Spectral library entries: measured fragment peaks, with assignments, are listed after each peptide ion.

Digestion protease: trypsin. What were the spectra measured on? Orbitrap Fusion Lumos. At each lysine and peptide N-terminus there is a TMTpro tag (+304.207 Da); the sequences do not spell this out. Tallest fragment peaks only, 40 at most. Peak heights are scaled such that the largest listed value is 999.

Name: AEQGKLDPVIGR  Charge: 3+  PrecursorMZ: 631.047
175.119 49 y1
197.128 32 internal PV
226.811 20
226.826 122
230.170 55
232.140 18 y2
305.214 19 tag ion
328.197 29 y3-NH3
345.224 23 y3
348.256 17 a1
376.253 37 b1
505.295 40 b2
524.319 22 y5-NH3
541.345 999 y5
561.843 51 b5(2+)
618.383 23 b6(2+)
633.353 33 b3
656.372 22 y6
675.898 285 b7(2+)
718.442 24 internal GKLD
773.959 22 b9(2+)
774.463 24 b9(2+) iso1
794.463 17
860.494 31
865.501 70
866.001 87
867.502 90
868.507 240
869.008 315
1189.654 31
1193.665 45
1195.669 142
1563.871 19
1564.859 22
1568.852 21
1569.850 24
1576.868 27
1577.874 33
1580.888 87
1581.895 94
Posterior probability: 99%

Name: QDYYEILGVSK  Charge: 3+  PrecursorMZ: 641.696
136.075 286 immonium Y
199.180 20 internal IL-CO
226.821 94
227.175 22 internal IL
230.169 40
274.653 21
284.197 21 internal ILG
293.113 116 internal YE
305.214 37 tag ion
342.187 62
356.185 65
388.287 23
414.713 17
433.273 66 b1
437.716 91
451.319 257 y1
502.238 83
520.340 20 y2-H2O
537.349 25
538.351 645 y2
548.299 264 b2
611.867 21
637.420 147 y3
676.427 17 y4-H2O
683.366 43 a3
693.434 22
694.441 523 y4
710.355 31
711.362 639 b3
750.420 18
807.525 96 y5
846.426 41 a4
874.425 317 b4
975.470 65 a5
1002.465 48
1003.467 999 b5
1088.555 24 a6
1116.551 190 b6
1229.631 20 b7
1286.654 35 b8
Posterior probability: 99%

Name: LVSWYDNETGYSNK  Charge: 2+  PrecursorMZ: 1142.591
226.822 362
230.170 244
305.214 404 tag ion
388.288 149
390.303 317 a1
418.298 999 b1
451.320 367 y1
489.372 75 a2
517.366 748 b2
565.362 279 y2
586.387 113 b3-H2O
604.398 516 b3
652.394 518 y3
762.483 135 a4
772.466 130 b4-H2O
790.477 225 b4
815.459 158 y4
872.479 334 y5
953.542 144 b5
973.527 294 y6
1068.567 284 b6
1102.573 78 y7
1134.085 173 p-NH3(2+)
1182.609 88 b7
1183.612 96 b7 iso1
1216.611 227 y8
1311.655 124 b8
1312.654 142 b8 iso1
1331.642 142 y9
1494.703 106 y10
1495.707 144 y10 iso1
1633.783 102
1681.776 92
1768.815 175
1867.890 112
2113.026 73
2124.042 114
2126.027 115
2128.048 162
2130.054 357
Posterior probability: 99%

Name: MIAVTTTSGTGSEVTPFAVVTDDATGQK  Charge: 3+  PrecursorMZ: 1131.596
226.811 141
226.827 589
245.128 225 internal PF
316.165 473 internal PFA
387.238 155
415.234 313 internal PFAV
436.255 254 b1
443.262 231
451.319 786 y1
493.786 156
502.791 386
516.280 152
546.308 207
549.338 300 b2
579.380 216 y2
615.348 150 internal PFAVVT
620.375 517 b3
636.399 785 y3
653.853 259
719.443 999 b4
737.448 455 y4
752.884 154
808.482 350 y5
820.492 447 b5
903.527 248 b6-H2O
921.536 334 b6
923.508 262 y6
1004.573 241 b7-H2O
1022.587 351 b7
1038.541 314 y7
1109.621 183 b8
1139.582 625 y8
1166.640 168 b9
1238.653 516 y9
1267.691 187 b10
1337.729 222 y10
1639.846 194 b14
1652.884 432 y13
1740.894 240 b15
2981.567 211
Posterior probability: 99%

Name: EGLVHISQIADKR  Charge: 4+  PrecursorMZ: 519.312
110.071 518 immonium H
217.133 139
223.155 97
226.815 129
226.830 92
230.170 94
278.662 166
299.061 261
304.214 579 y2(2+)
305.214 820 tag ion
348.224 469
351.229 154
376.251 510
388.287 799
420.748 242 b5(2+)
451.320 640
452.305 90
457.939 137 y9(3+)
461.303 87
489.335 592
491.278 266 b2
561.333 470 y7(2+)
564.374 139
566.346 101
576.371 135 a3
590.384 259
598.388 520
604.362 568 b3
617.875 353 y8(2+)
676.903 130
686.406 230 y9(2+)
690.902 263
695.440 999
703.430 726 b4
705.409 498
819.452 267
948.496 129
965.521 83
966.535 157
1079.624 115
Posterior probability: 99%